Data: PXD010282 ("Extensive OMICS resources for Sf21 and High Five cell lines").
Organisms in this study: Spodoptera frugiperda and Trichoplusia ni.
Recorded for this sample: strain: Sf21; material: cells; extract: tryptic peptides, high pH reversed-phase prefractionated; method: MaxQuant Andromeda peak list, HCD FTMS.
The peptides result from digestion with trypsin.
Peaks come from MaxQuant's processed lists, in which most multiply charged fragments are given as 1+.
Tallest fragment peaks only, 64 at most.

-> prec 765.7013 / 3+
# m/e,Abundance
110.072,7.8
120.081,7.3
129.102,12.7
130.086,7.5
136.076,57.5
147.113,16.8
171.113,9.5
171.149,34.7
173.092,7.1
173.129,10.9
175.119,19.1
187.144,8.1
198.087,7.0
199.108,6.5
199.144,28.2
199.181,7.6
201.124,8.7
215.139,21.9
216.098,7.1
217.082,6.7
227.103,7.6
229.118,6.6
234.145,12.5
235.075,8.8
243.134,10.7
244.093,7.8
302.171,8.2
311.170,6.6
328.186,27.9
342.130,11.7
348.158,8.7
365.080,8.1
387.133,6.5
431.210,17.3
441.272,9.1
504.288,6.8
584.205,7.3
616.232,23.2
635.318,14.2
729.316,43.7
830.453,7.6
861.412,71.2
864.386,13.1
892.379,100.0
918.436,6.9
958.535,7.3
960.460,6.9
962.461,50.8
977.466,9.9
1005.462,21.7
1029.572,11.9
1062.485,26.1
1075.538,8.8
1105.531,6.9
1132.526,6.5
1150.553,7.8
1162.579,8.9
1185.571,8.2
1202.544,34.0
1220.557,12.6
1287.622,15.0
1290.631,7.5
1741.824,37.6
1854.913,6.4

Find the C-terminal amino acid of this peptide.
Lysine, K.

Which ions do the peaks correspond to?
m/z 147.113: y1
m/z 635.318: y5
m/z 861.412: y7
m/z 431.210: y7 2+
m/z 962.461: y8
m/z 1075.538: y9
m/z 1162.579: y10
m/z 1290.631: y12
m/z 616.232: b5
m/z 729.316: b6
m/z 892.379: b7
m/z 1005.462: b8
m/z 1062.485: b9
m/z 1220.557: b11
m/z 129.102: y1-H2O
m/z 130.086: y1-NH3
m/z 1202.544: b11-H2O
m/z 864.386: a7
m/z 977.466: a8
m/z 171.113: internal IG
m/z 173.129: internal SI-CO
m/z 187.144: internal IT-CO
m/z 198.087: internal NT-H2O
m/z 199.108: internal TP
m/z 201.124: internal SI
m/z 215.139: internal IT
m/z 216.098: internal NT
m/z 227.103: internal PE
m/z 229.118: internal DL
m/z 302.171: internal SIT
m/z 387.133: internal PEC[+57.0215]
m/z 136.076: immonium Y

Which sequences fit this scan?
* NRDDDLYIGASITPEC[+57.0215]NTLK, 99%

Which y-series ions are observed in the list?
y1, y5, y7, y8, y9, y10 and y12.